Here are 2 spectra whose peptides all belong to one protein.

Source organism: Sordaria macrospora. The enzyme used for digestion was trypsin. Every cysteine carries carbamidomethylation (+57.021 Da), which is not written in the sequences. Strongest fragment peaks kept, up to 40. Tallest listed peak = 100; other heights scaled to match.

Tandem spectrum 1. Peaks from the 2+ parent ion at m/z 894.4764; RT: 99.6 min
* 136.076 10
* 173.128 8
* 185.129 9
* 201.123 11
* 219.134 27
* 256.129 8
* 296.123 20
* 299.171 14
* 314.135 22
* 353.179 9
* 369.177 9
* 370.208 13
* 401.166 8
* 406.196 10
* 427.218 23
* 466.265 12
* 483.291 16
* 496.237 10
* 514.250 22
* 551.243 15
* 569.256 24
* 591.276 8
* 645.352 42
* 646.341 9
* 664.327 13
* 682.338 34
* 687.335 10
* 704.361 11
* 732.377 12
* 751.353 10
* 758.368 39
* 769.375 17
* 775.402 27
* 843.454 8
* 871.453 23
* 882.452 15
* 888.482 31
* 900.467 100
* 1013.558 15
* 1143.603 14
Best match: AIANLYELPASPSELSL
Probability: 99%
Other contenders: none close
Interpreted peaks:
- Y immonium, 136.076
- b2, 185.129
- y2-H2O, 201.123
- y2, 219.134
- int PAS, 256.129
- int PSE-H2O, 296.123
- int IAN, 299.171
- int PSE, 314.135
- b4-NH3, 353.179
- b4, 370.208
- int SPSE, 401.166
- int LYE, 406.196
- int PSEL, 427.218
- b5-NH3, 466.265
- b5, 483.291
- int PSELS, 514.250
- int PASPSE, 569.256
- y6, 645.352
- y7, 732.377
- b7-NH3, 758.368
- b7, 775.402
- b8-NH3, 871.453
- y9-H2O, 882.452
- b8, 888.482
- y9, 900.467
- y10, 1013.558
- b11, 1143.603

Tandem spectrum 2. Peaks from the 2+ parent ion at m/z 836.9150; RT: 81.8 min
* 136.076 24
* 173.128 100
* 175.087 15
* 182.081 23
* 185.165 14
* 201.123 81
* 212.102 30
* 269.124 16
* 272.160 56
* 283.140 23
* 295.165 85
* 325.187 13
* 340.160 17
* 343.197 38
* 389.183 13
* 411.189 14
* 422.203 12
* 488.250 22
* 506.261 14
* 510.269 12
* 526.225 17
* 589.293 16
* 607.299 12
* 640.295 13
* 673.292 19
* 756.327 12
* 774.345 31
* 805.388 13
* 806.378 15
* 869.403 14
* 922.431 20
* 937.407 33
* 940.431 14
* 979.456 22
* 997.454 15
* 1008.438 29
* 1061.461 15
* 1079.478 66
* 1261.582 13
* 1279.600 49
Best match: TVAAYTFDAGPNAVIY
Probability: 99%
Other contenders: none close
Interpreted peaks:
- Y immonium, 136.076
- a2, 173.128
- y1, 182.081
- b2, 201.123
- int PN, 212.102
- int GPN, 269.124
- b3, 272.160
- int PNA, 283.140
- y2, 295.165
- b4-H2O, 325.187
- int AGPN, 340.160
- b4, 343.197
- b5-H2O, 488.250
- b5, 506.261
- b6-H2O, 589.293
- b8, 869.403
- b9-H2O, 922.431
- b9, 940.431
- b10-H2O, 979.456
- b10, 997.454
- b13-H2O, 1261.582
- b13, 1279.600

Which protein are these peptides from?
Diphosphomevalonate decarboxylase (SMACR_03607, A0A8S8ZZ78).

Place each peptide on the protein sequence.
AIANLYELPASPSELSL (135-151), TVAAYTFDAGPNAVIY (299-314).

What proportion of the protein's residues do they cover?
The sequence coverage is 33 of 394 residues, equal to 8%.